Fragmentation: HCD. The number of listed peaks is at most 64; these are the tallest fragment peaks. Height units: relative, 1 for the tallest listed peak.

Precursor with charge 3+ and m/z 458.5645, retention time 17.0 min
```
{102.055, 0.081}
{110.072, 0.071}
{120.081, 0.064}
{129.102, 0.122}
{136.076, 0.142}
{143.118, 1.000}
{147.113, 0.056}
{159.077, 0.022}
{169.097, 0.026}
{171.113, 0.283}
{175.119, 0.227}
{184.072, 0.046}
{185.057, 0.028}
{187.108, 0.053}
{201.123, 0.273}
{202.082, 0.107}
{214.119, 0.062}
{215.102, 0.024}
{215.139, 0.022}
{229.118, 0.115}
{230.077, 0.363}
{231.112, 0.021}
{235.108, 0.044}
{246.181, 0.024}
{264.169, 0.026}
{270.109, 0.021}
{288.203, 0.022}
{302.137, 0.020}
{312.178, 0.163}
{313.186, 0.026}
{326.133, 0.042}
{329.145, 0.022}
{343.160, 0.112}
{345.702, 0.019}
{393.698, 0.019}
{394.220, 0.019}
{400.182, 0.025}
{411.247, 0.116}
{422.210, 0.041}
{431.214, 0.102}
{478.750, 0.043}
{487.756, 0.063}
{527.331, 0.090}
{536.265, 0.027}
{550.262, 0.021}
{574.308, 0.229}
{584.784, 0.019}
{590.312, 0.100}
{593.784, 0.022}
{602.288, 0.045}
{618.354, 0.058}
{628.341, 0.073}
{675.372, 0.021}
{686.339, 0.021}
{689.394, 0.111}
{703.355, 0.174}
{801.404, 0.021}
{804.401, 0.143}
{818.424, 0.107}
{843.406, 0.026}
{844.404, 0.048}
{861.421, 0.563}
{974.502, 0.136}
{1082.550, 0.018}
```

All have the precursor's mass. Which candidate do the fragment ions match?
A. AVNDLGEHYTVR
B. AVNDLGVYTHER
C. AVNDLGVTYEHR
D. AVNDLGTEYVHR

Pick D, AVNDLGTEYVHR. Matched b and y fragment ions: 9 for A, 9 for B, 10 for C and 13 for D.

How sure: high
Fragment assignments: 102.06 is imm. E | 110.07 is imm. H | 136.08 is imm. Y | 143.12 is a2 | 159.08 is int GT | 171.11 is b2 | 175.12 is y1 | 201.12 is int DL-CO | 202.08 is int ND-CO | 214.12 is int VN | 229.12 is int DL | 230.08 is int ND | 312.18 is y2 | 329.15 is int VND | 343.16 is int NDL | 393.70 is y6-H2O++ | 394.22 is y3-NH3 | 400.18 is b4 | 411.25 is y3 | 422.21 is y7-H2O++ | 431.21 is y7++ | 478.75 is y8-H2O++ | 487.76 is y8++ | 536.27 is y9-H2O++ | 574.31 is y4 | 593.78 is y10-NH3++ | 602.29 is y10++ | 703.36 is y5 | 804.40 is y6 | 843.41 is y7-H2O | 844.40 is y7-NH3 | 861.42 is y7 | 974.50 is y8